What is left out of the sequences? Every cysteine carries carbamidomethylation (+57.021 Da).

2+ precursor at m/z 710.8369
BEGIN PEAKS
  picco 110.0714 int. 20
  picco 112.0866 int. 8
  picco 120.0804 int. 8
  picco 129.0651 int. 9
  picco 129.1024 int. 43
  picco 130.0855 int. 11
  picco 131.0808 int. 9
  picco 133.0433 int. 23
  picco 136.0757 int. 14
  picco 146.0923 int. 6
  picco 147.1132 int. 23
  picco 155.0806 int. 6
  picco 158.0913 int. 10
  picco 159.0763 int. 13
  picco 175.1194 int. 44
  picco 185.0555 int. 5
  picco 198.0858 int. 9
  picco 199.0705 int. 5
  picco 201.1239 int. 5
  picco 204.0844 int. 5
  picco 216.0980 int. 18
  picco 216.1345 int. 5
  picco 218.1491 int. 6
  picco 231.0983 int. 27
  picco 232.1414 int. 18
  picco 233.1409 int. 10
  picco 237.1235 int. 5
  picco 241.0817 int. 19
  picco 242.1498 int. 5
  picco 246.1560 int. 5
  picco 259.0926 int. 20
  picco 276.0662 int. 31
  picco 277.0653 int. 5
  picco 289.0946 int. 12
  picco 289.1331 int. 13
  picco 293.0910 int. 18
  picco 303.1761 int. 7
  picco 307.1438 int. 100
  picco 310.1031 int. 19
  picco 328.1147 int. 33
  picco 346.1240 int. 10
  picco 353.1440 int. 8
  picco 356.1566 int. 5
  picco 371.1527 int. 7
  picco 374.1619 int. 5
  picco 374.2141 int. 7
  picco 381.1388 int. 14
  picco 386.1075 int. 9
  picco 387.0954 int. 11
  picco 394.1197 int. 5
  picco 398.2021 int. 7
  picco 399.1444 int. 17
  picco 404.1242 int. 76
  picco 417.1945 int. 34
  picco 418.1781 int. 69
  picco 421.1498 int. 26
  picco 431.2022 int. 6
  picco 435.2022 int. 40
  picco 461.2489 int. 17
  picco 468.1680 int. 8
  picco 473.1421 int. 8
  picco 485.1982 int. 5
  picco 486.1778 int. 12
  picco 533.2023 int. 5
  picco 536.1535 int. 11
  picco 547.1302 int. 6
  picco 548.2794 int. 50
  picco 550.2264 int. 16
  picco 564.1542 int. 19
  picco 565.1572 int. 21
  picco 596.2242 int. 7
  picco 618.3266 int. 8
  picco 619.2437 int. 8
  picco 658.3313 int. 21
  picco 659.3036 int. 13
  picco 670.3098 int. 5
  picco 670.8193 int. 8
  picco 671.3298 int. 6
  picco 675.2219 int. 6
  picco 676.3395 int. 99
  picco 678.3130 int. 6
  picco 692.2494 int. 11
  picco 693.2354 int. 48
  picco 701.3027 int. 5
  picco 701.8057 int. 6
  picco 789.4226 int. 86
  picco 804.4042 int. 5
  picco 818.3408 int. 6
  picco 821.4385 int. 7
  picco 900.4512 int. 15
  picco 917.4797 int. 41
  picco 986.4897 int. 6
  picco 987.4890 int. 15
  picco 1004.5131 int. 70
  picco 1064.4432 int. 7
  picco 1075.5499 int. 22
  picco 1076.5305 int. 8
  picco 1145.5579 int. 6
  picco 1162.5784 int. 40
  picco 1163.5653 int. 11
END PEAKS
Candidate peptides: {"EESASQIQSSAQR": "confident, 99%"}
Molecular formula: C55H93N19O25
Calculated monoisotopic mass: 1419.6590 Da
Share of listed intensity explained: 38%
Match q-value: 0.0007
Protein: Laminin subunit beta-3 (LAMB3, Q13751)
Neutral mass: 1419.659 Da
Peptide ends: one end was not made by the enzyme
Residues whose order the peaks leave open: none
Marked peaks: y1 = 175.1194; y2 = 303.1761; y3 = 374.2141; y4 = 461.2489; y5 = 548.2794; y6 = 676.3395; y7 = 789.4226; y8 = 917.4797; y9 = 1004.5131; y10 = 1075.5499; y11 = 1162.5784; b2 = 259.0926; b3 = 346.1240; y1-NH3 = 158.0913; y6-H2O = 658.3313; y8-NH3 = 900.4512; y9-NH3 = 987.4890; y11-NH3 = 1145.5579; b2-H2O = 241.0817; b3-H2O = 328.1147; b5-H2O = 486.1778; a2 = 231.0983; immonium R-NH3 = 112.0866

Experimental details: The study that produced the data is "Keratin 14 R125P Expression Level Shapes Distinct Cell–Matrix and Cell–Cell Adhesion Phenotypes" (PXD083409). Organism of origin: Homo sapiens. Sample details: material: integrin adhesion complexes from keratinocytes; time: 72 h culture; extract: DTBP-crosslinked integrin adhesion complex isolation, in-gel trypsin digestion. The proteins had been digested by trypsin. Recorded on Q Exactive HF.